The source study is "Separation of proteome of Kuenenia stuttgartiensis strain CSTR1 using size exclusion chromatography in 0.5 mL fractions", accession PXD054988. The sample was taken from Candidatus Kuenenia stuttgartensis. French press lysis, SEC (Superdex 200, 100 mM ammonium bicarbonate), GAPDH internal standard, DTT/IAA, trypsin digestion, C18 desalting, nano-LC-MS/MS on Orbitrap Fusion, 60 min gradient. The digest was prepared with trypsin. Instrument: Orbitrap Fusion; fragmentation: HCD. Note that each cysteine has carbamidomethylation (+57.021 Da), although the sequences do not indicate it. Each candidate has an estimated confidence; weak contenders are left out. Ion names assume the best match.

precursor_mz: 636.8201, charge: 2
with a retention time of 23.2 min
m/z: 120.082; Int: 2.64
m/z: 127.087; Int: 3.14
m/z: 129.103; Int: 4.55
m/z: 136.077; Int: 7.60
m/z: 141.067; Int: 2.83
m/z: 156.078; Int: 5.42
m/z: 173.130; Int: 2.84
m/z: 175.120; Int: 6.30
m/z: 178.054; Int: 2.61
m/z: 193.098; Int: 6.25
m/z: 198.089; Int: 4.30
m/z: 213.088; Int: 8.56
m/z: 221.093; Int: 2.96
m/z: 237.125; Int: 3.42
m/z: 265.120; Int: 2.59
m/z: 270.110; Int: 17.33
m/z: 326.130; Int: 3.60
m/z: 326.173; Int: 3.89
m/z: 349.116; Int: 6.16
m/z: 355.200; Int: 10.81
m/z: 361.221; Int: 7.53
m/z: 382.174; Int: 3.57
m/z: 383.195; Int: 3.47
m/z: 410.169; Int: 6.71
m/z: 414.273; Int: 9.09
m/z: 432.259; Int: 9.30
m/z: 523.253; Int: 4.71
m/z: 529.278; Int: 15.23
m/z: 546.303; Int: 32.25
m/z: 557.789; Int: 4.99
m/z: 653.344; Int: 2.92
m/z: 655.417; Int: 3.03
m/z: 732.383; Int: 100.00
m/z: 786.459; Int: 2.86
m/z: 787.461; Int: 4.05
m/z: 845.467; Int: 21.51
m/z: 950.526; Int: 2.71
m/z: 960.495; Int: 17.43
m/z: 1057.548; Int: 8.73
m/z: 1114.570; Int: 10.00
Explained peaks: y1 +R = 175.120; y3 +SV = 361.221; y4 +A = 432.259; y5 +N = 546.303; y6 +W = 732.383; y7 +I = 845.467; y8 +D = 960.495; y9 +P = 1057.548; y9^2+ = 529.278; y10 +G = 1114.570; y10^2+ = 557.789; b2-H2O = 141.067; b3-H2O = 198.089; b5-H2O = 410.169; b6-H2O = 523.253; internal PD = 213.088; internal GPD = 270.110; internal PDI = 326.173; internal GPDI = 383.195
ID: GTGPDIWNASVR (99%)
Modified residues: none; Calculated monoisotopic mass: 1271.6258 Da; Mass error: -0.2 ppm; Intensity explained: 75%; Backbone bonds with an ion: 9 of 11; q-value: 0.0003; Measured neutral mass: 1271.626 Da